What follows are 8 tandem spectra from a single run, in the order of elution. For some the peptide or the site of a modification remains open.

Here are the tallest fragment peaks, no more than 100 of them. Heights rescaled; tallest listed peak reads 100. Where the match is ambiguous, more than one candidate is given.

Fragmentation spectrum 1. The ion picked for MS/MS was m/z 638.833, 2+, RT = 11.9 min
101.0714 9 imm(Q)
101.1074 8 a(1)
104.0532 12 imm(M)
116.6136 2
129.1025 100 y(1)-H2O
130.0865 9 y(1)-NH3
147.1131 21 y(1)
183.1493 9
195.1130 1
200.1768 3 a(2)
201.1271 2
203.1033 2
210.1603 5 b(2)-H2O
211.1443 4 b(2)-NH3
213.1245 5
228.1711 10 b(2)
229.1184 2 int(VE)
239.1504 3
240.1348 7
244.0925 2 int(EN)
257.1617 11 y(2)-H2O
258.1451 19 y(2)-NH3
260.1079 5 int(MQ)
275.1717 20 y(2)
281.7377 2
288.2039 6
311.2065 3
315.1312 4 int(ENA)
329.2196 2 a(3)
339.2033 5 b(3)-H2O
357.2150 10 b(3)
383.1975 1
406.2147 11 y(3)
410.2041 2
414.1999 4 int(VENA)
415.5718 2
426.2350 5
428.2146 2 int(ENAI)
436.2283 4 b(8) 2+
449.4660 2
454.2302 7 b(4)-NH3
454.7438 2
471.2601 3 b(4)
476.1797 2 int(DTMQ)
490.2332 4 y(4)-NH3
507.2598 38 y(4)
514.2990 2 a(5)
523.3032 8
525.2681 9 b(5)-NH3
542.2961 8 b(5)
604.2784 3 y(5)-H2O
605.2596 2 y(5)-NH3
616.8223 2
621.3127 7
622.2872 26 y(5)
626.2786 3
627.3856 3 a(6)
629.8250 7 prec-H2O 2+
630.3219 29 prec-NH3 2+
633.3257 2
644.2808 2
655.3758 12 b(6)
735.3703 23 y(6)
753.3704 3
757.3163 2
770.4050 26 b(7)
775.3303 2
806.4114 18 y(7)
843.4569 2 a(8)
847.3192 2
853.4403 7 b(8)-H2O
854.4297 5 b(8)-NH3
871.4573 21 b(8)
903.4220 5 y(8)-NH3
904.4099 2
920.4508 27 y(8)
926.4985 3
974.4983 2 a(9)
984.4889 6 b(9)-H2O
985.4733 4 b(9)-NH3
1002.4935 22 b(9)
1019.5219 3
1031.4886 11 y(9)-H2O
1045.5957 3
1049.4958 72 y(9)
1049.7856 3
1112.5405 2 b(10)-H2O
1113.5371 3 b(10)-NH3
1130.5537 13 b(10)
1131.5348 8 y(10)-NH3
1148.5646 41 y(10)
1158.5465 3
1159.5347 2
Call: KVENAIDTMQK
Assignment confidence: firm, 99%
Next best: -
Protein's organism: Methanococcus maripaludis; Neutral mass: 1275.651 Da

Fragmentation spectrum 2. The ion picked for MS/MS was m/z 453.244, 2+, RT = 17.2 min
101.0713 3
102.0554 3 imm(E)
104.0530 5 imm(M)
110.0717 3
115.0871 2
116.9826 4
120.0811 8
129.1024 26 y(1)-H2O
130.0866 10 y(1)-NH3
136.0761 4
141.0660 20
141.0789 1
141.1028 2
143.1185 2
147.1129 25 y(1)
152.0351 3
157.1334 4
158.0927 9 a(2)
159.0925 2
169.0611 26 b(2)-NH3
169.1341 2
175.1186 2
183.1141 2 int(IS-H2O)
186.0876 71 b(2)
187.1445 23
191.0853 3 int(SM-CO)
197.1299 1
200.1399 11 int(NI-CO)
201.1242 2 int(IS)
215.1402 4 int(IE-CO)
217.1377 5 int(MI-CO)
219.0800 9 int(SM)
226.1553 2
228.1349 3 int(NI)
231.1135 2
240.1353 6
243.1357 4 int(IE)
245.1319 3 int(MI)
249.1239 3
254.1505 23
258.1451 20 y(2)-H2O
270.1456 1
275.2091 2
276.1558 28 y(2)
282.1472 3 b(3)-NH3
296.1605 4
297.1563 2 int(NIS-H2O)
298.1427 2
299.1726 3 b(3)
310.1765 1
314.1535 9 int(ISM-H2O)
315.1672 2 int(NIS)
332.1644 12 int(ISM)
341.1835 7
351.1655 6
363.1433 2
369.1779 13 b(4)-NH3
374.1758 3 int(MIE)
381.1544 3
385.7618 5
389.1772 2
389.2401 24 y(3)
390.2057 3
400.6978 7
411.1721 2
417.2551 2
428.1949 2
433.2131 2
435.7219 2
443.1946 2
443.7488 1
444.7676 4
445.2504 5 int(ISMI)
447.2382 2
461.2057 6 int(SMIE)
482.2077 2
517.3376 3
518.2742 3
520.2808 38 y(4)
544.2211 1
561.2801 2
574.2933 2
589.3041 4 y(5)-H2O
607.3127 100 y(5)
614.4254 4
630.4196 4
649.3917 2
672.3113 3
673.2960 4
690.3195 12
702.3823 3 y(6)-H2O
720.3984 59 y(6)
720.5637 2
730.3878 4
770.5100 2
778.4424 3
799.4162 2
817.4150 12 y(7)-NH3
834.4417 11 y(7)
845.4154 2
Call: ANISMIEK
Assignment confidence: firm, 99%
Next best: -
Protein's organism: Methanococcus maripaludis; Neutral mass: 904.473 Da

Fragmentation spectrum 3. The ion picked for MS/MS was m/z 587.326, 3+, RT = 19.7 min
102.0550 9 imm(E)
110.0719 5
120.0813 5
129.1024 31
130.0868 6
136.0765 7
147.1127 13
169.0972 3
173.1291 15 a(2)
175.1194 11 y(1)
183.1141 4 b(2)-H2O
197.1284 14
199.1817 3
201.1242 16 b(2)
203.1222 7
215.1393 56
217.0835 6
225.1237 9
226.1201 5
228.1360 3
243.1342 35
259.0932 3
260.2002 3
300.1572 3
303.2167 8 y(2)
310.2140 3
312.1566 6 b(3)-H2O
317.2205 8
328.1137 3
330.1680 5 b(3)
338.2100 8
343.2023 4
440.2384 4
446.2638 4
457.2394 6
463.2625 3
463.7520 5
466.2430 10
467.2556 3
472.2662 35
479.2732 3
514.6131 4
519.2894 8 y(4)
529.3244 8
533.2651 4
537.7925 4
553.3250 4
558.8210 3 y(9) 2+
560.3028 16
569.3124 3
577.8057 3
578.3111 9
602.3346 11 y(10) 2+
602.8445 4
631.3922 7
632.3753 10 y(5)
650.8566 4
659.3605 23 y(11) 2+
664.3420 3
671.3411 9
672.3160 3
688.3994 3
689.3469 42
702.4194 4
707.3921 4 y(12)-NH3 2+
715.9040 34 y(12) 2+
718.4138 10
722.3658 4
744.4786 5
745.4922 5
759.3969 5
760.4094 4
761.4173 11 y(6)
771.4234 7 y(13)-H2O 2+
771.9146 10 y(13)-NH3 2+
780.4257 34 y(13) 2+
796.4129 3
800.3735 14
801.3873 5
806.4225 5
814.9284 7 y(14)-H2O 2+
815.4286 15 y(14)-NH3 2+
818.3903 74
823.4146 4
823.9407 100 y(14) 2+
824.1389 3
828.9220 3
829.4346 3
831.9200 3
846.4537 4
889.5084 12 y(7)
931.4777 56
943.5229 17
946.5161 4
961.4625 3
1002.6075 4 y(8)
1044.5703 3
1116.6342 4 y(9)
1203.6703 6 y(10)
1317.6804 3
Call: ISELNSNIKELSEKR
Assignment confidence: firm, 99%
Next best: -
Protein's organism: Methanococcus maripaludis; Neutral mass: 1758.956 Da
Apparently also in the isolation window: ELLEENEGIK (2+), giving 147.1127 [y(1)], 243.1342 [b(2)], 317.2205 [y(3)], 446.2638 [y(4)], 560.3028 [y(5)], 689.3469 [y(6)], 818.3903 [y(7)], 931.4777 [y(8)]

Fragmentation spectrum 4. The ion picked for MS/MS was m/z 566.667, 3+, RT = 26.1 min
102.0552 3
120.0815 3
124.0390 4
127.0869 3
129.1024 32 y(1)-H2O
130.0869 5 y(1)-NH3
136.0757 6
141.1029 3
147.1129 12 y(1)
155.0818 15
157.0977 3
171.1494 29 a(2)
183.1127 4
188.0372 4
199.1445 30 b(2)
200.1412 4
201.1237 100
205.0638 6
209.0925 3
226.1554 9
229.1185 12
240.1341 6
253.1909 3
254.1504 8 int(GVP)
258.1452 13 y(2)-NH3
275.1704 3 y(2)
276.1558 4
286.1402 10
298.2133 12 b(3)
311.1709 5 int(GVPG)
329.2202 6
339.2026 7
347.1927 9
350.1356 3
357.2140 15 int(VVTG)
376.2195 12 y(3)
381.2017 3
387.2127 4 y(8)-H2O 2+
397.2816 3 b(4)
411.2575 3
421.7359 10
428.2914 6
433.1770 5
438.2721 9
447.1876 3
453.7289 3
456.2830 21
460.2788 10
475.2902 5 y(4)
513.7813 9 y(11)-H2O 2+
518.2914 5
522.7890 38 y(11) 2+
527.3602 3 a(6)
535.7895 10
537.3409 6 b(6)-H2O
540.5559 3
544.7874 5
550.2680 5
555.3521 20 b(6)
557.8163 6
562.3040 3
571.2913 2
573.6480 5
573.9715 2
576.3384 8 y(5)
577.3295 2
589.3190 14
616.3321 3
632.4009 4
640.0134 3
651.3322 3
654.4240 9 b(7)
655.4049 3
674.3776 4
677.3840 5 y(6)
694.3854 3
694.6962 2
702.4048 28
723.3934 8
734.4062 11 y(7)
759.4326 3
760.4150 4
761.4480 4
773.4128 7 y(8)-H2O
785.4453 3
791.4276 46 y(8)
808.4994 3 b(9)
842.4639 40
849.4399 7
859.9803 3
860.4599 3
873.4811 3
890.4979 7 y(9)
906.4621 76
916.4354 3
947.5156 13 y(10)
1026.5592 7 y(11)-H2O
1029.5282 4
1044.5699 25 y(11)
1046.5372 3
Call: VVVVTGVPGVGGTTVTQK
Assignment confidence: firm, 99%
Next best: -
Protein's organism: Methanococcus maripaludis; Neutral mass: 1696.979 Da

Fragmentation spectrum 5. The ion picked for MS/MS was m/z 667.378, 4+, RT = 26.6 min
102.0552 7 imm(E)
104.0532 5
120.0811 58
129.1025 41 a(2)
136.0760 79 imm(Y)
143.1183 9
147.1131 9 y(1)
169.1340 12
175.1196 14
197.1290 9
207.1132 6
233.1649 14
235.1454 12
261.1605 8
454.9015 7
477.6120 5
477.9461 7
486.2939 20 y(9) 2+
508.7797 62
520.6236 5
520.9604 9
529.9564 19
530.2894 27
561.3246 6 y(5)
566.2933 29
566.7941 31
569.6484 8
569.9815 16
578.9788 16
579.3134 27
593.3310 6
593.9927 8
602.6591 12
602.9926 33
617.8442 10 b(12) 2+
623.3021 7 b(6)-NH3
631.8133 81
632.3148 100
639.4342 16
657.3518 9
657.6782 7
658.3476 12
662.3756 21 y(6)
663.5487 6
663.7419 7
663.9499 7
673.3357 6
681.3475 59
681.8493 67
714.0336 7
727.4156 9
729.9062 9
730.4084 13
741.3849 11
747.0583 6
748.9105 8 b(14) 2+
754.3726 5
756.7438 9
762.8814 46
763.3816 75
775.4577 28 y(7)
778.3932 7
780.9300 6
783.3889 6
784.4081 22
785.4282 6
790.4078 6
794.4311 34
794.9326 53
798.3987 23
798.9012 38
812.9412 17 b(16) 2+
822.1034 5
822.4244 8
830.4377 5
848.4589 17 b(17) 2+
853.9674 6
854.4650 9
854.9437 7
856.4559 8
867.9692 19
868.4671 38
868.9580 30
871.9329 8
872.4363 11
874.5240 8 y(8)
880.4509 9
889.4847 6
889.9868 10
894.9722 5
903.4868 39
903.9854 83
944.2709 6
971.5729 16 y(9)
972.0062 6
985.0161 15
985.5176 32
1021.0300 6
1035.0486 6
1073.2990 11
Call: VGKPEEKAPAQVVYAGAPVITATEIK
Assignment confidence: good, 90%
Next best: -
Protein's organism: Methanococcus maripaludis; Neutral mass: 2665.483 Da

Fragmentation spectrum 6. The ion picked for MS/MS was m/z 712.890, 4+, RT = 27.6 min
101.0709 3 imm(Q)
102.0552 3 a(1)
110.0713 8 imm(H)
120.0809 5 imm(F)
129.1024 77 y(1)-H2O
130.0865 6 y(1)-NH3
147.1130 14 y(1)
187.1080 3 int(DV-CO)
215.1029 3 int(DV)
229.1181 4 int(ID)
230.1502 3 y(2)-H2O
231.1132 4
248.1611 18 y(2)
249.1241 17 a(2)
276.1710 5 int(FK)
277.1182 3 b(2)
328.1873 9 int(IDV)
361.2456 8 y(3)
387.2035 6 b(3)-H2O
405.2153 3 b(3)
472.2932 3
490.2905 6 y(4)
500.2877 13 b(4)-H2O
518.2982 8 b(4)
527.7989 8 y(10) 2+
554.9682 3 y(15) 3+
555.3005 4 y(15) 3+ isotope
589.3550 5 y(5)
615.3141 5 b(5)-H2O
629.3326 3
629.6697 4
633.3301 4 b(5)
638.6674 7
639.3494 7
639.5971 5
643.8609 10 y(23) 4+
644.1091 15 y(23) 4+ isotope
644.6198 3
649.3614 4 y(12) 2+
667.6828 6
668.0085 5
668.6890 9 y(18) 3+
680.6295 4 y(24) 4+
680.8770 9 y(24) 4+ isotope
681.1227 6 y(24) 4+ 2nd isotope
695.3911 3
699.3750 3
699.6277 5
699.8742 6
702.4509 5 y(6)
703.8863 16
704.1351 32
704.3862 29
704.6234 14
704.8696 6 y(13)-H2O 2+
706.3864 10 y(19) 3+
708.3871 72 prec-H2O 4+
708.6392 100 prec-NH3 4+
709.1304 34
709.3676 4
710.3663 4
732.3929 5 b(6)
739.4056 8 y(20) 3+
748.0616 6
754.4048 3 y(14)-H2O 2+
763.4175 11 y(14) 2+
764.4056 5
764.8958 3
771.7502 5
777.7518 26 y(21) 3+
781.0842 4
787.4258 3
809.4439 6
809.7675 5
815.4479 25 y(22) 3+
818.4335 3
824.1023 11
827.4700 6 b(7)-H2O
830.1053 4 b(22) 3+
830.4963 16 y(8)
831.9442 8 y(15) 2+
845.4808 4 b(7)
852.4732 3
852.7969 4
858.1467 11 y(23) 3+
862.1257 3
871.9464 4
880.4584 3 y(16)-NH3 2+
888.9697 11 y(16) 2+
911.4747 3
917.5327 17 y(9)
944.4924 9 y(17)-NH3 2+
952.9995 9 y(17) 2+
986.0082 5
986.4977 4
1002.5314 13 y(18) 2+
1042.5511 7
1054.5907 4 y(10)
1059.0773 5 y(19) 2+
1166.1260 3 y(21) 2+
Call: EFKIDVIVQNHVEKDHSGALVEITK
Assignment confidence: firm, 99%
Next best: -
Neutral mass: 2847.531 Da

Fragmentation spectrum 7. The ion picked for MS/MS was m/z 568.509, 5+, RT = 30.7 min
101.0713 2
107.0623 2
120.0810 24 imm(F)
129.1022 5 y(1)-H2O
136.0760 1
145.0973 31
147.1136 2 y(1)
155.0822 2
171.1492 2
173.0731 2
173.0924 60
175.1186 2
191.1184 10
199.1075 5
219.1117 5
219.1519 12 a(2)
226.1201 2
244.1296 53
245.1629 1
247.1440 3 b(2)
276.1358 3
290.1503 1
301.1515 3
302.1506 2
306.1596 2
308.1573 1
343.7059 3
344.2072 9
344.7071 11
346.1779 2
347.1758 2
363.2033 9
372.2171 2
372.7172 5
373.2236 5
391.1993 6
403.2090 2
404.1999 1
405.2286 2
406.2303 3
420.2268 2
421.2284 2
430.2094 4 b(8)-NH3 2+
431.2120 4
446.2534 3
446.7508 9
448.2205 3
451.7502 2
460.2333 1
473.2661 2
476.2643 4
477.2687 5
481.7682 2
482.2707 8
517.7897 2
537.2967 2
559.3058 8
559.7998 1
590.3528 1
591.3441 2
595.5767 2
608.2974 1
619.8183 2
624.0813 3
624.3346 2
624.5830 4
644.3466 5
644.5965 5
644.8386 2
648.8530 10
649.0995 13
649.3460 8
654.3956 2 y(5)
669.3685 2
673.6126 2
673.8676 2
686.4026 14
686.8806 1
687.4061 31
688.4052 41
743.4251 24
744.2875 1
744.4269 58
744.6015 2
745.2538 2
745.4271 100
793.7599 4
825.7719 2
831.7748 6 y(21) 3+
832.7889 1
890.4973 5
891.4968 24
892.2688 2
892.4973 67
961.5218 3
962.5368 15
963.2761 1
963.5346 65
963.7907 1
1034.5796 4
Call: FVVDGTEKTNTFKEFLTNIHEIKK
Assignment confidence: tentative, 60%
Next best: -
Neutral mass: 2837.509 Da
Apparently also in the isolation window: TAAFGPIAVMR (2+), giving 173.0924 [b(2)], 175.1186 [y(1)], 244.1296 [b(3)], 306.1596 [y(2)], 391.1993 [b(4)], 405.2286 [y(3)], 448.2205 [b(5)], 476.2643 [y(4)], 686.4026 [y(6)], 743.4251 [y(7)], 890.4973 [y(8)]

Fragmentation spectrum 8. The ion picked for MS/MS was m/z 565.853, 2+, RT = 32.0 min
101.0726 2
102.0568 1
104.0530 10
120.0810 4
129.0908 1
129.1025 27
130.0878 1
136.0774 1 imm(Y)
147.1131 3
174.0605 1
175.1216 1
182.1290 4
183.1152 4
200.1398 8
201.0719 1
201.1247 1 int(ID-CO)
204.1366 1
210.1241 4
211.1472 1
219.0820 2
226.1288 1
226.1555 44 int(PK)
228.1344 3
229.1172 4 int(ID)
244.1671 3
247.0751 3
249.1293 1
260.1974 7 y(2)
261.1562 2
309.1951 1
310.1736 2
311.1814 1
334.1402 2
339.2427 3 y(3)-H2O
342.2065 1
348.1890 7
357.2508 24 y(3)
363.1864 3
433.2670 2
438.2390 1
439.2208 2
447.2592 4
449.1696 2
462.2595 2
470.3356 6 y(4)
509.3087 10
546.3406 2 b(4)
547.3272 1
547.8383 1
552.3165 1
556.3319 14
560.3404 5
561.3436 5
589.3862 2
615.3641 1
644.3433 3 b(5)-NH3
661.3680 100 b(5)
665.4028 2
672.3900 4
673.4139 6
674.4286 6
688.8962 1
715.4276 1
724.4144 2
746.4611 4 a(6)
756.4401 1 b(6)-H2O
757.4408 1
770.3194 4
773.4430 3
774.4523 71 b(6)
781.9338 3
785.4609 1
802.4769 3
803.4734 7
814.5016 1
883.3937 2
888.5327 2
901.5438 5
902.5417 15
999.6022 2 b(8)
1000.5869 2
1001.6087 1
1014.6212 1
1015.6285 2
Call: RYLIDIPKI
Assignment confidence: firm, 99%
Next best: -
Protein's organism: Methanococcus maripaludis; Neutral mass: 1129.691 Da
Apparently also in the isolation window: MDAFDVIKTPIVSEK (3+), giving 147.1131 [y(1)], 247.0751 [b(2)], 363.1864 [y(3)], 462.2595 [y(4)], 672.3900 [y(6)], 773.4430 [y(7)], 1014.6212 [y(9)]

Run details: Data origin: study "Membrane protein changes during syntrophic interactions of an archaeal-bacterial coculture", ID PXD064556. The study covers Nitratidesulfovibrio vulgaris str. Hildenborough and Methanococcus maripaludis S2. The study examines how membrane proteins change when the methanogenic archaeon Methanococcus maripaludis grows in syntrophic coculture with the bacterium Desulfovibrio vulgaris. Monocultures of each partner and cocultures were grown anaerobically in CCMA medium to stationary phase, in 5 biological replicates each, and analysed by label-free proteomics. Sample conditions: treatment: monoculture; material: whole cells; medium: CCMA medium, anaerobic, 37 °C; time: stationary phase. Protein digestion was performed with trypsin. Precursors were fragmented using HCD; instrument: Orbitrap Exploris 480.